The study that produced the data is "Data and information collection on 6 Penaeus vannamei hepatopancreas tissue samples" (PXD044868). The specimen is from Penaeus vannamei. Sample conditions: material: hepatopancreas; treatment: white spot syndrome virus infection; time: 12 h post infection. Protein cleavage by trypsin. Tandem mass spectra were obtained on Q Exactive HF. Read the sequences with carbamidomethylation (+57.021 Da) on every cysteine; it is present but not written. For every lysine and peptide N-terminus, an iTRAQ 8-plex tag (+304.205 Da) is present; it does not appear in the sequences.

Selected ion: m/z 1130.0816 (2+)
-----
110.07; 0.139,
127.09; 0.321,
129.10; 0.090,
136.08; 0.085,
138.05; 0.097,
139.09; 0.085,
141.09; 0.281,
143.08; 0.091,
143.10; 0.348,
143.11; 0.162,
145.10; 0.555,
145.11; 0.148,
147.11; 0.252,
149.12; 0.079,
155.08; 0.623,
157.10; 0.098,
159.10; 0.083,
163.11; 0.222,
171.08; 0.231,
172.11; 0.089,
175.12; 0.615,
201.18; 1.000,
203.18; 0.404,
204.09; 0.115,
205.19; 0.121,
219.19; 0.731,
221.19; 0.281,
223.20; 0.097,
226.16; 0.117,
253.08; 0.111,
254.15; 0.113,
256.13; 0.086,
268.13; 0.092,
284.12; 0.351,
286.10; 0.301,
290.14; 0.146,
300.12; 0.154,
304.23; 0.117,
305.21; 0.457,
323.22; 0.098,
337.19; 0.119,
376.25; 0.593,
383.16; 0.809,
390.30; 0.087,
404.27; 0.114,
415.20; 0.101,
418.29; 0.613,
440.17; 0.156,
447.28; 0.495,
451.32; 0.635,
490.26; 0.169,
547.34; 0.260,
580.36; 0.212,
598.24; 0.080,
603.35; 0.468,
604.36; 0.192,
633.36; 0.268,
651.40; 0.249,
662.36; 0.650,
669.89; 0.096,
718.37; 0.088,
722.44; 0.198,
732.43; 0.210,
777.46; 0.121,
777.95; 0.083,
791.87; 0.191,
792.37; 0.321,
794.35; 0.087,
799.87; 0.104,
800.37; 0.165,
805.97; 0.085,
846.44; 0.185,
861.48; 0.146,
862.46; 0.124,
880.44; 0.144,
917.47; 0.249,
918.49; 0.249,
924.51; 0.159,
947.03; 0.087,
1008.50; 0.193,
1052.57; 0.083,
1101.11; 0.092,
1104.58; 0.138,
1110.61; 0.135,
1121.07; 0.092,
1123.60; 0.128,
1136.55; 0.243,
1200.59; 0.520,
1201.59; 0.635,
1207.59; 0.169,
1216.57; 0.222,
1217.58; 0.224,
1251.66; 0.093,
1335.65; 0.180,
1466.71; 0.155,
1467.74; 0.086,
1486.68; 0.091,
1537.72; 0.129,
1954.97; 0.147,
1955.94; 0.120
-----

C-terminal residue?
Lysine, written K.

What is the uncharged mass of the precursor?
Result 2258.149 Da; calc: (m/z − 1.00728) × 2.

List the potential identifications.
1) IEDMSQQAQMAAAEK	confident, 99%

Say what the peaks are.
390.30  a1+
418.29  b1+
451.32  y1+
547.34  b2+
580.36  y2+
651.40  y3+
662.36  b3+
722.44  y4+
880.44  b5+
924.51  y6+
1008.50  b6+
1052.57  y7+
1121.07  precursor-H2O++
1123.60  y8+
1136.55  b7+
1207.59  b8+
1251.66  y9+
1335.65  b9+
1537.72  b11+

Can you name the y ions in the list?
y1, y2, y3, y4, y6, y7, y8 and y9.

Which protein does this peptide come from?
Nascent polypeptide-associated complex alpha (C7M84_020412, A0A3R7LXD0), residues 117 to 131.

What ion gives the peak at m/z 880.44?
The peak at m/z 880.44 is assigned to b5+, which represents the first 5 residues (IEDMS), charge 1+.

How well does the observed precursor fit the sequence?
The m/z should be 1130.0821 in theory, so the error is -0.4 ppm.